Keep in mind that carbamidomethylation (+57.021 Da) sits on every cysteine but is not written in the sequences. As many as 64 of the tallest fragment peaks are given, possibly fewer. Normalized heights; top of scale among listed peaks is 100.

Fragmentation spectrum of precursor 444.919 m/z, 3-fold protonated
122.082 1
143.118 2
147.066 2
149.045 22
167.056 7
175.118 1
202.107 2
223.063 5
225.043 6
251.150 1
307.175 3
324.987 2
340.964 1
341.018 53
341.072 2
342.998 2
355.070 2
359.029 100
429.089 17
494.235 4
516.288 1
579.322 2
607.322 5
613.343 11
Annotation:
y1 +R 175.12
y4 +NQV 516.29
y5 +P 613.34
y5(2+) 307.18
b2 +LH 251.15
b4 +DQ 494.24
b5 +L 607.32
a5 579.32
Potential peptides: {"LHDQLIPNQVR": 0.90}
PTMs: none
Calculated mass: 1331.7310 Da
Intensity explained: 11%
Backbone bonds with an ion: 6 of 10
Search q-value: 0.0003
Protein: DNA, SC005 (AO090005000169, Q2UT40)
Residues: 464-474
Species: Aspergillus oryzae
Stretches of unproven order: L1-H2, D3-Q4, N8-V10

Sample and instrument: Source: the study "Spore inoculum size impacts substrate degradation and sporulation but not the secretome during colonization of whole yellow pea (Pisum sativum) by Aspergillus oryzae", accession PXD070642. Species in the dataset: Lathyrus oleraceus and Aspergillus oryzae RIB40. For digestion, trypsin was used. The experiment used Orbitrap Exploris 480 as its mass spectrometer.